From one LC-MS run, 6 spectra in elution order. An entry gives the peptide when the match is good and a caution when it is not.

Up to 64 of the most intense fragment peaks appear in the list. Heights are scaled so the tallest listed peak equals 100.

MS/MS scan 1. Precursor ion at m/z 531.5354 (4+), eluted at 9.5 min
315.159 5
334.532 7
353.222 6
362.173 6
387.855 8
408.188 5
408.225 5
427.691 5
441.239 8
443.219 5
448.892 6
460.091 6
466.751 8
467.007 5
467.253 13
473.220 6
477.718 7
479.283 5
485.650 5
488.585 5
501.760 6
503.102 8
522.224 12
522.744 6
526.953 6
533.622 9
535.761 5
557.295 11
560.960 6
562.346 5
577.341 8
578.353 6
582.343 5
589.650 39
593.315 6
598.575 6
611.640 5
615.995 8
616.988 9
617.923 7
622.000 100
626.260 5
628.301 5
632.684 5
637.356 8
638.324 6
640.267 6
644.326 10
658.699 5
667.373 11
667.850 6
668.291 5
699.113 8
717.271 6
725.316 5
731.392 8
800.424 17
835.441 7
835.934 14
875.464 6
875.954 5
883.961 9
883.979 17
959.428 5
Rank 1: MKPPAHEESRAPSKGFVVR
Posterior probability: 0.90
Peak labels:
315.159 5 unknown
334.532 7 unknown
353.222 6 y6^2
362.173 6 unknown
387.855 8 unknown
408.188 5 unknown
408.225 5 unknown
427.691 5 unknown
441.239 8 unknown
443.219 5 unknown
448.892 6 unknown
460.091 6 unknown
466.751 8 y17^4
467.007 5 unknown
467.253 13 unknown
473.220 6 unknown
477.718 7 unknown
479.283 5 unknown
485.650 5 unknown
488.585 5 unknown
501.760 6 unknown
503.102 8 unknown
522.224 12 unknown
522.744 6 unknown
526.953 6 unknown
533.622 9 y14^3
535.761 5 unknown
557.295 11 y15^3
560.960 6 unknown
562.346 5 unknown
577.341 8 y5
578.353 6 unknown
582.343 5 unknown
589.650 39 y16^3
593.315 6 unknown
598.575 6 unknown
611.640 5 unknown
615.995 8 unknown
616.988 9 unknown
617.923 7 unknown
622.000 100 y17^3
626.260 5 unknown
628.301 5 unknown
632.684 5 unknown
637.356 8 unknown
638.324 6 unknown
640.267 6 unknown
644.326 10 b6-H2O
658.699 5 unknown
667.373 11 unknown
667.850 6 unknown
668.291 5 unknown
699.113 8 unknown
717.271 6 unknown
725.316 5 unknown
731.392 8 y13^2
800.424 17 unknown
835.441 7 y15^2
835.934 14 unknown
875.464 6 y16-NH3^2
875.954 5 b16^2
883.961 9 y16^2
883.979 17 unknown
959.428 5 unknown

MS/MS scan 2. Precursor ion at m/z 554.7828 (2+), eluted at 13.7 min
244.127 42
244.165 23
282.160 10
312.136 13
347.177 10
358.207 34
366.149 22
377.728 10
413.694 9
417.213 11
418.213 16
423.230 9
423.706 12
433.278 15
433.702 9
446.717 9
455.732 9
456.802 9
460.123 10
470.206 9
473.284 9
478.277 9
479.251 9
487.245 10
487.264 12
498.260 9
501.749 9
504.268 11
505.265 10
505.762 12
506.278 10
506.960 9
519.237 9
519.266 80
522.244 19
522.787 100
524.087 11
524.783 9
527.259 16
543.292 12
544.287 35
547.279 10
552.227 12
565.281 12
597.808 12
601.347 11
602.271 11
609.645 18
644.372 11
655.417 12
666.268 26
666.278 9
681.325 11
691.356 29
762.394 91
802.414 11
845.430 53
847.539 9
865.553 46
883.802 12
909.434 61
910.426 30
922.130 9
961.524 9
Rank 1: AKM[Oxidation]AFWNPK
Posterior probability: 0.99
Peak labels:
244.127 42 unknown
244.165 23 y2
282.160 10 unknown
312.136 13 unknown
347.177 10 b3
358.207 34 y3
366.149 22 internal M[Oxidation]AF
377.728 10 unknown
413.694 9 unknown
417.213 11 unknown
418.213 16 b4
423.230 9 unknown
423.706 12 unknown
433.278 15 unknown
433.702 9 unknown
446.717 9 unknown
455.732 9 unknown
456.802 9 unknown
460.123 10 unknown
470.206 9 unknown
473.284 9 unknown
478.277 9 unknown
479.251 9 unknown
487.245 10 unknown
487.264 12 y8-CH4SO^2
498.260 9 unknown
501.749 9 unknown
504.268 11 unknown
505.265 10 unknown
505.762 12 unknown
506.278 10 unknown
506.960 9 unknown
519.237 9 internal AFWN
519.266 80 y8^2
522.244 19 unknown
522.787 100 precursor-CH4SO^2
524.087 11 unknown
524.783 9 unknown
527.259 16 y4-NH3
543.292 12 unknown
544.287 35 y4
547.279 10 unknown
552.227 12 internal M[Oxidation]AFW
565.281 12 b5
597.808 12 unknown
601.347 11 unknown
602.271 11 unknown
609.645 18 unknown
644.372 11 unknown
655.417 12 unknown
666.268 26 unknown
666.278 9 unknown
681.325 11 unknown
691.356 29 y5
762.394 91 y6
802.414 11 unknown
845.430 53 y7-CH4SO
847.539 9 unknown
865.553 46 unknown
883.802 12 unknown
909.434 61 y7
910.426 30 unknown
922.130 9 unknown
961.524 9 unknown

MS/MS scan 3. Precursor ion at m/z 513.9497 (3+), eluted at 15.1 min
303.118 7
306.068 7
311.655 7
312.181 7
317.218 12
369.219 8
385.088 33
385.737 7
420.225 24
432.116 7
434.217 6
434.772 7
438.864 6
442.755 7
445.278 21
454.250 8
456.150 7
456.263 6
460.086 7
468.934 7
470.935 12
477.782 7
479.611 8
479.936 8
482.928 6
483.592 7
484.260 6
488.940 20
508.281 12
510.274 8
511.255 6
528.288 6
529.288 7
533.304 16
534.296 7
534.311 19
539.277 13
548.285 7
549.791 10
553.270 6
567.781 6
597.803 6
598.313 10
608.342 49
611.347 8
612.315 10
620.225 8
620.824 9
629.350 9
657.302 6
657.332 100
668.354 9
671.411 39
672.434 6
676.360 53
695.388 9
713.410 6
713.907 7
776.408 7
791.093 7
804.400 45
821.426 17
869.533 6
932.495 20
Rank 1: NGRVTEFKYGAKLG
Posterior probability: 0.99
Peak labels:
303.118 7 unknown
306.068 7 unknown
311.655 7 unknown
312.181 7 unknown
317.218 12 y3
369.219 8 unknown
385.088 33 unknown
385.737 7 unknown
420.225 24 internal KYGA
432.116 7 unknown
434.217 6 unknown
434.772 7 unknown
438.864 6 unknown
442.755 7 unknown
445.278 21 y5
454.250 8 unknown
456.150 7 unknown
456.263 6 unknown
460.086 7 unknown
468.934 7 unknown
470.935 12 unknown
477.782 7 unknown
479.611 8 unknown
479.936 8 unknown
482.928 6 unknown
483.592 7 unknown
484.260 6 unknown
488.940 20 unknown
508.281 12 unknown
510.274 8 b5-H2O
511.255 6 unknown
528.288 6 b5
529.288 7 unknown
533.304 16 unknown
534.296 7 unknown
534.311 19 unknown
539.277 13 b9-H2O^2
548.285 7 b9^2
549.791 10 unknown
553.270 6 unknown
567.781 6 unknown
597.803 6 unknown
598.313 10 unknown
608.342 49 y6
611.347 8 unknown
612.315 10 b11^2
620.225 8 unknown
620.824 9 unknown
629.350 9 unknown
657.302 6 unknown
657.332 100 b6
668.354 9 unknown
671.411 39 unknown
672.434 6 unknown
676.360 53 b12^2
695.388 9 unknown
713.410 6 unknown
713.907 7 unknown
776.408 7 a7
791.093 7 unknown
804.400 45 b7
821.426 17 unknown
869.533 6 unknown
932.495 20 b8

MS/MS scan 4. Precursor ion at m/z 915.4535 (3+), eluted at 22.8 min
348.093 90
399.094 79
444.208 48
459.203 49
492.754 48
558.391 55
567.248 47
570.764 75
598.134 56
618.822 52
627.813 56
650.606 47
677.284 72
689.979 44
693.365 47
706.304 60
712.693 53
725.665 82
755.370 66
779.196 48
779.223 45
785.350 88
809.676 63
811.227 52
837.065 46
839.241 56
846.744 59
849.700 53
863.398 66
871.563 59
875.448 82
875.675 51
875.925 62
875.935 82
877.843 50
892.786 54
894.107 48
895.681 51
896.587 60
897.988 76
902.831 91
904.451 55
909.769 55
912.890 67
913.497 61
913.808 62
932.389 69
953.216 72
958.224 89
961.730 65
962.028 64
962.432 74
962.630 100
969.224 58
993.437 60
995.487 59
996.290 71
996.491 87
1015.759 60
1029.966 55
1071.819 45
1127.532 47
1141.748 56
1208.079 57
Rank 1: TYLQQQMRQTTELQPLHGEESRA
Posterior probability: 0.60
Peak labels:
348.093 90 unknown
399.094 79 unknown
444.208 48 unknown
459.203 49 unknown
492.754 48 unknown
558.391 55 unknown
567.248 47 unknown
570.764 75 unknown
598.134 56 unknown
618.822 52 y11^2
627.813 56 unknown
650.606 47 unknown
677.284 72 unknown
689.979 44 unknown
693.365 47 unknown
706.304 60 unknown
712.693 53 unknown
725.665 82 unknown
755.370 66 unknown
779.196 48 unknown
779.223 45 unknown
785.350 88 y7
809.676 63 unknown
811.227 52 unknown
837.065 46 unknown
839.241 56 unknown
846.744 59 unknown
849.700 53 unknown
863.398 66 unknown
871.563 59 unknown
875.448 82 b14^2
875.675 51 unknown
875.925 62 unknown
875.935 82 unknown
877.843 50 unknown
892.786 54 unknown
894.107 48 unknown
895.681 51 unknown
896.587 60 unknown
897.988 76 unknown
902.831 91 unknown
904.451 55 unknown
909.769 55 precursor-NH3^3
912.890 67 unknown
913.497 61 unknown
913.808 62 unknown
932.389 69 unknown
953.216 72 unknown
958.224 89 unknown
961.730 65 unknown
962.028 64 unknown
962.432 74 unknown
962.630 100 unknown
969.224 58 unknown
993.437 60 unknown
995.487 59 y9
996.290 71 unknown
996.491 87 unknown
1015.759 60 unknown
1029.966 55 unknown
1071.819 45 unknown
1127.532 47 unknown
1141.748 56 unknown
1208.079 57 unknown

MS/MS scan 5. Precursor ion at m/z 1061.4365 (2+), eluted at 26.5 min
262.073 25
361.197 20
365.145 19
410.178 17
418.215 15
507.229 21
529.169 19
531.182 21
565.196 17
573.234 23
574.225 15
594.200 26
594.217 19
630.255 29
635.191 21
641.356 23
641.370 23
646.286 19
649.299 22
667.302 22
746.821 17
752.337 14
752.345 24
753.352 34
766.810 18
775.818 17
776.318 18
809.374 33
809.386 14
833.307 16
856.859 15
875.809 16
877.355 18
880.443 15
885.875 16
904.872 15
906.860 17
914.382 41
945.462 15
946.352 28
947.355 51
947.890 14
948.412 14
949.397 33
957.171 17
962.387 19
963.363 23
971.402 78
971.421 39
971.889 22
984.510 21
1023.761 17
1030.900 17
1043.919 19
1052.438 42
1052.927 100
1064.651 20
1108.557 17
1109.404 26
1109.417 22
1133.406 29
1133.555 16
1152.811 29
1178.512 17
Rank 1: RGFGGGGYGGFYNSDGYGGNY
Posterior probability: 0.90
Peak labels:
262.073 25 unknown
361.197 20 b3
365.145 19 internal YNS
410.178 17 unknown
418.215 15 b4
507.229 21 b11^2
529.169 19 unknown
531.182 21 unknown
565.196 17 unknown
573.234 23 y5
574.225 15 unknown
594.200 26 unknown
594.217 19 unknown
630.255 29 y6
635.191 21 unknown
641.356 23 unknown
641.370 23 unknown
646.286 19 unknown
649.299 22 unknown
667.302 22 unknown
746.821 17 b15^2
752.337 14 unknown
752.345 24 b8
753.352 34 unknown
766.810 18 b16-NH3^2
775.818 17 unknown
776.318 18 unknown
809.374 33 b9
809.386 14 unknown
833.307 16 unknown
856.859 15 b17^2
875.809 16 unknown
877.355 18 unknown
880.443 15 unknown
885.875 16 unknown
904.872 15 b19-H2O^2
906.860 17 unknown
914.382 41 unknown
945.462 15 unknown
946.352 28 y9
947.355 51 unknown
947.890 14 unknown
948.412 14 unknown
949.397 33 unknown
957.171 17 unknown
962.387 19 b20-NH3^2
963.363 23 unknown
971.402 78 unknown
971.421 39 unknown
971.889 22 unknown
984.510 21 unknown
1023.761 17 unknown
1030.900 17 unknown
1043.919 19 unknown
1052.438 42 precursor-H2O^2
1052.927 100 precursor-NH3^2
1064.651 20 unknown
1108.557 17 unknown
1109.404 26 unknown
1109.417 22 y10
1133.406 29 unknown
1133.555 16 unknown
1152.811 29 unknown
1178.512 17 unknown

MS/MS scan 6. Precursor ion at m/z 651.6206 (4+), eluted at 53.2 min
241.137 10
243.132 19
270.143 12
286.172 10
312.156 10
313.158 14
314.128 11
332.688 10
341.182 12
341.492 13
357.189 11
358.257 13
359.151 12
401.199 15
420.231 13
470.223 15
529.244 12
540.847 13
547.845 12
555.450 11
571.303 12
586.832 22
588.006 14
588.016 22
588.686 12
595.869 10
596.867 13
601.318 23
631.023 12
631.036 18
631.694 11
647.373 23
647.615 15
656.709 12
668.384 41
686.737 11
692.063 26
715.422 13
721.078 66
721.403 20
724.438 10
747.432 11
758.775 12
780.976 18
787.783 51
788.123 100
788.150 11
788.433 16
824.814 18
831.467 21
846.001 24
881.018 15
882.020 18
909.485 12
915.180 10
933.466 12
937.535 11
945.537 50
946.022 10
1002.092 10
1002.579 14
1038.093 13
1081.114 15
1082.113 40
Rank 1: LESLSAIEAELEKVAHQLQALRR-[Amidated]
Posterior probability: 0.90
Peak labels:
241.137 10 unknown
243.132 19 b2
270.143 12 unknown
286.172 10 unknown
312.156 10 b3-H2O
313.158 14 unknown
314.128 11 unknown
332.688 10 unknown
341.182 12 unknown
341.492 13 unknown
357.189 11 unknown
358.257 13 unknown
359.151 12 unknown
401.199 15 unknown
420.231 13 unknown
470.223 15 unknown
529.244 12 unknown
540.847 13 unknown
547.845 12 unknown
555.450 11 unknown
571.303 12 unknown
586.832 22 unknown
588.006 14 unknown
588.016 22 unknown
588.686 12 unknown
595.869 10 y10^2
596.867 13 unknown
601.318 23 b6
631.023 12 unknown
631.036 18 unknown
631.694 11 unknown
647.373 23 precursor-NH3^4
647.615 15 unknown
656.709 12 unknown
668.384 41 y17^3
686.737 11 unknown
692.063 26 y18^3
715.422 13 y12-H2O^2
721.078 66 y19^3
721.403 20 unknown
724.438 10 y12^2
747.432 11 unknown
758.775 12 y20^3
780.976 18 y13^2
787.783 51 y21^3
788.123 100 y21^3+i
788.150 11 unknown
788.433 16 unknown
824.814 18 unknown
831.467 21 unknown
846.001 24 unknown
881.018 15 y15^2
882.020 18 unknown
909.485 12 unknown
915.180 10 unknown
933.466 12 unknown
937.535 11 unknown
945.537 50 y16^2
946.022 10 unknown
1002.092 10 y17^2
1002.579 14 unknown
1038.093 13 unknown
1081.114 15 y19^2
1082.113 40 unknown

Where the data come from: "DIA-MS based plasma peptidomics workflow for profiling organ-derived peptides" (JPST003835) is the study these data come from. Taxon: Mus musculus. Sample conditions: material: pancreas; extract: endogenous peptide extract. No protease was added before measurement. MS instrument: timsTOF HT.